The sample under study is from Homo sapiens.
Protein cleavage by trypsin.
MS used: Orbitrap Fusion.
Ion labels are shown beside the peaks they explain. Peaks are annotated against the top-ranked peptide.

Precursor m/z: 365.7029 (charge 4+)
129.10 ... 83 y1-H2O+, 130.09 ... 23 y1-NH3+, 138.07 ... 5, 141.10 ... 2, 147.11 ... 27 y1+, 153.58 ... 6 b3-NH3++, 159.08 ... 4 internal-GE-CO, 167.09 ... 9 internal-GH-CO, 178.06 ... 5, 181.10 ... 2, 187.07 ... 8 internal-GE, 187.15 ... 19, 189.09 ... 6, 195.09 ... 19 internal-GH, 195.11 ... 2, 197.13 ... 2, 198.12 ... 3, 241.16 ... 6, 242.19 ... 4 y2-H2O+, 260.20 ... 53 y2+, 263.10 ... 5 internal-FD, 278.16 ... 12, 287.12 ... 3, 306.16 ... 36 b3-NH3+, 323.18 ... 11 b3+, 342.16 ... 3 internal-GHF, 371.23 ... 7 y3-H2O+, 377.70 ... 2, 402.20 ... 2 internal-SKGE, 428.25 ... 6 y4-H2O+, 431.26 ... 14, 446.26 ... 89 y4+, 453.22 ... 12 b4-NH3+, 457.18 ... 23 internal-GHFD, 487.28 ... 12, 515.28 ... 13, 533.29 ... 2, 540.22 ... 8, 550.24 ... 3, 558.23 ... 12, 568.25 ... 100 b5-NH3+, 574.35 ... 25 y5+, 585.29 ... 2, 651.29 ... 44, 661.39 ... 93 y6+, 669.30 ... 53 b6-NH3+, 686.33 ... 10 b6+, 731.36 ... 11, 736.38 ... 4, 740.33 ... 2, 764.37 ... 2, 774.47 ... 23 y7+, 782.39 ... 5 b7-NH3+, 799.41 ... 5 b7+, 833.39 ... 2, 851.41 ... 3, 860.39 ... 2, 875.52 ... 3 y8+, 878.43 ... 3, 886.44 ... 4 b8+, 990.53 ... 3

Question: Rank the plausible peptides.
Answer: KGHFDTLSKGELK
Chance of being right: 99%